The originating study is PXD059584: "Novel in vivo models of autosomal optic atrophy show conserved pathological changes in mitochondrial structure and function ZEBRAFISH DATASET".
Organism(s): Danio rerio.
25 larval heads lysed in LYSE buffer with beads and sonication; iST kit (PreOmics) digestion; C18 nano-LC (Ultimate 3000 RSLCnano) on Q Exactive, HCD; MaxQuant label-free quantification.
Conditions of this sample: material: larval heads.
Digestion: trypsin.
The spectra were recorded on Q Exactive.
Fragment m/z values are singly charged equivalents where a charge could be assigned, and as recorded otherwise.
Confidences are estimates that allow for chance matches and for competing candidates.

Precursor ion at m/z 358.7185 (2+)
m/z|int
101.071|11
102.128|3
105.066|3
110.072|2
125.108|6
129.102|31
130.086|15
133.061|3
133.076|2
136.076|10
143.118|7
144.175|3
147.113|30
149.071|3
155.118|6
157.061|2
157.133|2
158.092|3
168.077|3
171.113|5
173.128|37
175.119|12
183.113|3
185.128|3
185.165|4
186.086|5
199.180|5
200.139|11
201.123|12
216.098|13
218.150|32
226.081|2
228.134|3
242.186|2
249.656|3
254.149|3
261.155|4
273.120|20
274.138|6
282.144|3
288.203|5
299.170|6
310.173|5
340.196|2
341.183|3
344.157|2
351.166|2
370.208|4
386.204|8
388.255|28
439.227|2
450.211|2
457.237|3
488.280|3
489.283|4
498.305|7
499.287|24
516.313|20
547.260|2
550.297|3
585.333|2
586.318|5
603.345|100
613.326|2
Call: LSQGIAK
Match confidence: 0.98
Modifications: none
Molecular formula: C31H57N9O10
Error: -0.5 ppm
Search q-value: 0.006
Source protein: Ubiquinol-cytochrome c reductase core protein 2a (uqcrc2a, F1QJE0)
Organism: Danio rerio
Observed mass: 715.422 Da
Fragment assignments:
147.113  y1
218.150  y2
388.255  y4
516.313  y5
603.345  y6
201.123  b2
386.204  b4
499.287  b5
129.102  y1-H2O
130.086  y1-NH3
200.139  y2-H2O
585.333  y6-H2O
586.318  y6-NH3
183.113  b2-H2O
173.128  a2
143.118  int(GI-CO)
157.133  int(IA-CO)
158.092  int(QG-CO)
171.113  int(GI)
185.128  int(IA)
186.086  int(QG)
216.098  int(SQ)
273.120  int(SQG)
299.170  int(QGI)
370.208  int(QGIA)
101.071  immonium Q